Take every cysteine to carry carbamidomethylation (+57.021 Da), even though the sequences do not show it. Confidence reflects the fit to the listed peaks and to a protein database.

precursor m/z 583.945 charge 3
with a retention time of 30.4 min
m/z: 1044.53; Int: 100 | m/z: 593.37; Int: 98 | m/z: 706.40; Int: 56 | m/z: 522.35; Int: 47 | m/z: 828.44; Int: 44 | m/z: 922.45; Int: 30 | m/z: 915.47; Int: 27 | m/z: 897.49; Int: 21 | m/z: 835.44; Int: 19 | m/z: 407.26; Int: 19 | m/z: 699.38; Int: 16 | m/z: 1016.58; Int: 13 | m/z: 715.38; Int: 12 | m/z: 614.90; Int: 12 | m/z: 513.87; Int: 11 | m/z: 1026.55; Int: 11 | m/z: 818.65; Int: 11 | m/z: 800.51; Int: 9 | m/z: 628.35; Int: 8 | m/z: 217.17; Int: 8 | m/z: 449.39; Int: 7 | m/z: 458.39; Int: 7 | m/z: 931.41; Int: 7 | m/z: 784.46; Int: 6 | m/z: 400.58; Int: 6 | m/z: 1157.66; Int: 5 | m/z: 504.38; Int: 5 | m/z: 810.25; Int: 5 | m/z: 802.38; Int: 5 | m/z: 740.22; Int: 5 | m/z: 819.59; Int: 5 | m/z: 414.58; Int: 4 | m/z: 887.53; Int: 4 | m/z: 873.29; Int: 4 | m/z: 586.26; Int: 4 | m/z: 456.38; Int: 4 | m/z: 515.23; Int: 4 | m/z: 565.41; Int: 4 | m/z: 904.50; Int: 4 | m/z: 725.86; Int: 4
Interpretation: IWRGDAESELADTMR [very strong, 99%]
Modified residues: none
Elemental formula: C73H116N22O26S
Explained intensity: 83%
Neutral mass: 1748.813 Da
Stretches of unproven order: I1-W2, G4-D5, T13-R15
Ion assignments:
m/z 407.26: y3
m/z 449.39: b8-H2O++
m/z 456.38: b3
m/z 458.39: b8++
m/z 504.38: y4-H2O
m/z 513.87: b9-H2O++
m/z 522.35: y4
m/z 593.37: y5
m/z 614.90: b11++
m/z 628.35: b5
m/z 699.38: b6
m/z 706.40: y6
m/z 725.86: y13++
m/z 828.44: b7
m/z 835.44: y7
m/z 897.49: b8-H2O
m/z 904.50: y8-H2O
m/z 915.47: b8
m/z 922.45: y8
m/z 1026.55: b9-H2O
m/z 1044.53: b9
m/z 1157.66: b10

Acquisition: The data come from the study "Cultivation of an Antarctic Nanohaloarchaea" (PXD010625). Recorded for this sample: run type: fraction series; organism: Candidatus Nanohaloarchaeum antarcticus with Halorubrum lacusprofundi (enrichment co-culture); material: cells (whole cell protein extract); extract: SDS-PAGE gel slice, in-gel trypsin digest; fraction: gel slice 95-175 kDa. The digest was prepared with trypsin. Mass spectrometer: Orbitrap Fusion Lumos. Fragment masses are of low resolution, good to about 0.5 m/z.